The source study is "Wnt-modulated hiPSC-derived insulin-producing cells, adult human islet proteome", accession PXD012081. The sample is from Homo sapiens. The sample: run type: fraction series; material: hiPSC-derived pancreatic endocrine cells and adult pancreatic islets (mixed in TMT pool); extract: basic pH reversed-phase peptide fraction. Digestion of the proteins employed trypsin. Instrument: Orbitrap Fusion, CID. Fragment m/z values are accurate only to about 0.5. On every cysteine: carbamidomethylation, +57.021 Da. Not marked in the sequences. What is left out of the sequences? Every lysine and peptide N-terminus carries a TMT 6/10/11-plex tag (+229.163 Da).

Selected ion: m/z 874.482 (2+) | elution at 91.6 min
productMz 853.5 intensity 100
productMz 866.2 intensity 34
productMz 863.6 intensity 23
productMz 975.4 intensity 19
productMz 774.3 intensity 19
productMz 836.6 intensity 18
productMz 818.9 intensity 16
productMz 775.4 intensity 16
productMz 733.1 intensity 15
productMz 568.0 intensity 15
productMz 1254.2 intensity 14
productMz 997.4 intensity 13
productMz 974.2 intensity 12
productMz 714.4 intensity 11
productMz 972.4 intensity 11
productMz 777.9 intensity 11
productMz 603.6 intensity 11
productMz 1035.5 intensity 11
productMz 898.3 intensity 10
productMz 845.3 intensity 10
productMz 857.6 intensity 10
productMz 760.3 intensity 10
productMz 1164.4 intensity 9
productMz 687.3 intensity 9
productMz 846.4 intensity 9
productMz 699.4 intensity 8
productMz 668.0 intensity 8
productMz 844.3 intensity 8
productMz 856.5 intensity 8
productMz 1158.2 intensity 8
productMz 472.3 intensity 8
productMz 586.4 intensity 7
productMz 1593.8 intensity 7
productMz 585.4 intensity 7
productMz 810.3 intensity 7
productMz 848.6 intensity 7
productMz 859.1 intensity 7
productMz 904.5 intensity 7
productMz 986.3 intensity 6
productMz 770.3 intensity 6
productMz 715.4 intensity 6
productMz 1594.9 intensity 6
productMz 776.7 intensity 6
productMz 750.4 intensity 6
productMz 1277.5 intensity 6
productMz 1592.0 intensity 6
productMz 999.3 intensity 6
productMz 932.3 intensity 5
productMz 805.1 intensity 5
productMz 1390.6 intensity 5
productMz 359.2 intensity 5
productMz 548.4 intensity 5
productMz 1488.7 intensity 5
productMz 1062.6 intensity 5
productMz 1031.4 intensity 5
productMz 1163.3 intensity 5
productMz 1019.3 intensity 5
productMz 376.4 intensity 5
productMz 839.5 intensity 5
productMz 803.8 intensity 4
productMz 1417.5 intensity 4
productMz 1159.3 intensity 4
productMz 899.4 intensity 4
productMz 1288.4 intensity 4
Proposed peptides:
- ELLEMEPETAK [very likely]
Modifications: only the fixed ones; Calculated mass: 1746.9479 Da; Bonds covered: 7 of 10; Protein's organism: Homo sapiens; Measured neutral mass: 1746.949 Da; Residues whose order the peaks leave open: E1-L2, P7-E8, T9-A10
Marked peaks:
376.4,y1
472.3,b2
548.4,y3
585.4,b3
714.4,b4
715.4,b4 13C
774.3,y5
845.3,b5
866.2,p-NH3^2
974.2,b6